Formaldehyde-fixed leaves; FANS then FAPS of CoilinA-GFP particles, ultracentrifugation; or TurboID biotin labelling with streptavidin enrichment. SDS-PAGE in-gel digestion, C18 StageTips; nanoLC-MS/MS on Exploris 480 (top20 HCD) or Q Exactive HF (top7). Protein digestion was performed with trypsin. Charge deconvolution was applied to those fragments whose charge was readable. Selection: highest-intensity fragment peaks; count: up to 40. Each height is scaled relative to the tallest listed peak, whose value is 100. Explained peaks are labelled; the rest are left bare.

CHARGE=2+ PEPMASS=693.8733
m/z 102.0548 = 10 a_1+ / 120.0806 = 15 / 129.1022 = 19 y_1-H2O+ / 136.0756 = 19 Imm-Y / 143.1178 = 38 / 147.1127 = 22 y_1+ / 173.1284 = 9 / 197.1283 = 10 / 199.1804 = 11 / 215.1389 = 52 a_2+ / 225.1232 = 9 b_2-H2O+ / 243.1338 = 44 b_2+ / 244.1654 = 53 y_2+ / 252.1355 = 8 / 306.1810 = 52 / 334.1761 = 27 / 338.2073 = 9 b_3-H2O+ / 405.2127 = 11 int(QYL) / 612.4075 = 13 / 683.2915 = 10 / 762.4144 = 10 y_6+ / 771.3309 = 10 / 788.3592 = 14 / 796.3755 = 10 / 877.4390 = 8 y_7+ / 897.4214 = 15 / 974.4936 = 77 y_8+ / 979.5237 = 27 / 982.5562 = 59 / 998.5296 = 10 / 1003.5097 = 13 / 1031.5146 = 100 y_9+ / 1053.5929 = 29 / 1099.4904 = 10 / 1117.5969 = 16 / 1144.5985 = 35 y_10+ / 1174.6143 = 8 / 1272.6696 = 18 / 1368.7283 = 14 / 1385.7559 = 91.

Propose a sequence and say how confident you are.
  ELLGPDNQYLPK	90%

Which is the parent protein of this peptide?
Importin-5-like (LOC104210504, A0A1U7UU69, Nicotiana sylvestris), residues 377 to 388 (shared; other genes: 2).

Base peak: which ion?
The peak at m/z 1031.5146 is the ion y_9+, which here means the last 9 residues (GPDNQYLPK), charge 1+.

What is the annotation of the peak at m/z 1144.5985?
Peak at m/z 1144.5985, assigned y_10+: the last 10 residues (LGPDNQYLPK), charge 1+.

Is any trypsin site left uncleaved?
No site was missed.